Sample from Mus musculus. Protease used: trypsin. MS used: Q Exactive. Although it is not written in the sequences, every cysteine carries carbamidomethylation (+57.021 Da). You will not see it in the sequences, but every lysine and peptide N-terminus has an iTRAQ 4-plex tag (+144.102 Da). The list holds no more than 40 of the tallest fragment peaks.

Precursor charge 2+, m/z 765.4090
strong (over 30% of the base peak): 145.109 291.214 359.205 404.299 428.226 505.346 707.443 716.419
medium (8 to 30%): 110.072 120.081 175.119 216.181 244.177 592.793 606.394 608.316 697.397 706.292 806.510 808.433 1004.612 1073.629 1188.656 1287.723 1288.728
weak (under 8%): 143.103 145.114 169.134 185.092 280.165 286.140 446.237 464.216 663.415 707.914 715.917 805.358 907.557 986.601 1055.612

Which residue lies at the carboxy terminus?
Lysine [K].

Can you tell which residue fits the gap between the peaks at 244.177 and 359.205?
For a gap of 115.028, the match is aspartate (D), with residue mass 115.027.

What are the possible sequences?
#1 VDS[+79.9663]PTVTTTLK | confident

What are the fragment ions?
- intact tag, 145.109
- a1, 216.181
- b1, 244.177
- y1, 291.214
- b2, 359.205
- y2, 404.299
- b3-H3PO4, 428.226
- y3, 505.346
- y4, 606.394
- b5-H2O, 706.292
- y5, 707.443
- precursor-H3PO4 2+, 716.419
- b6-H2O, 805.358
- y6, 806.510
- y7, 907.557
- y8-H2O, 986.601
- y8, 1004.612
- y9-H3PO4, 1073.629
- y10-H3PO4, 1188.656

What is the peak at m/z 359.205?
Assignment for m/z 359.205: b2, i.e. the first 2 residues (VD), charge 1+.